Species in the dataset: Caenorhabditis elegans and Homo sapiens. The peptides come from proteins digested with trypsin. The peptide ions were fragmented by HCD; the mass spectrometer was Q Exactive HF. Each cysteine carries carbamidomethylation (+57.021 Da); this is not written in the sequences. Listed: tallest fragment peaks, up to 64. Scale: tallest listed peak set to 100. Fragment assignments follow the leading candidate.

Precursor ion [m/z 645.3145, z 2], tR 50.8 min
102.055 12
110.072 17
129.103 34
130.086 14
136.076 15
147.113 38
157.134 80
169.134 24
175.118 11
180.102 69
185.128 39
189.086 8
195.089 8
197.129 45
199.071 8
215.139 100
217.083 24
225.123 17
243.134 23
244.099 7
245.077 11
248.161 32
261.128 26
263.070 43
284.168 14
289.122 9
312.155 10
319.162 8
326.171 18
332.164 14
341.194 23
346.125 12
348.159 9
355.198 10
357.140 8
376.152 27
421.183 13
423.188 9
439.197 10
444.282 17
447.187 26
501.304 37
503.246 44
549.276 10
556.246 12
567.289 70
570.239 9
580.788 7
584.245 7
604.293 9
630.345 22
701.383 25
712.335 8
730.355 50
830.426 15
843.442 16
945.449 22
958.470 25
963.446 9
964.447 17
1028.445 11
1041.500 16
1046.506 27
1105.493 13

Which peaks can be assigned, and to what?
147.113 is y1 +K; 284.168 is y2 +H; 341.194 is y3 +G; 567.289 is y5 +PE; 730.355 is y6 +Y; 843.442 is y7 +I; 958.470 is y8 +D; 1105.493 is y9 +M(+15.99); 185.128 is b2 +AI; 332.164 is b3 +M(+15.99); 447.187 is b4 +D; 129.103 is y1-H2O; 130.086 is y1-NH3; 549.276 is y5-H2O; 712.335 is y6-H2O; 1041.500 is y9-CH4SO; 157.134 is a2; 376.152 is int(IM(+15.99)D); 421.183 is int(PEGH); 102.055 is imm(E); 110.072 is imm(H); 136.076 is imm(Y)

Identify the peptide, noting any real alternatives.
AIM(+15.99)DIYPEGHK
ID confidence: very high

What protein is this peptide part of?
Probable NADH dehydrogenase [ubiquinone] flavoprotein 2, mitochondrial (nduv-2, Q20719, Caenorhabditis elegans), residues 54 to 64.

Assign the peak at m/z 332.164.
The identity of the m/z 332.164 peak is b3: the first 3 residues (AIM), charge 1+.

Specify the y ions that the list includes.
y1, y2, y3, y5, y6, y7, y8 and y9.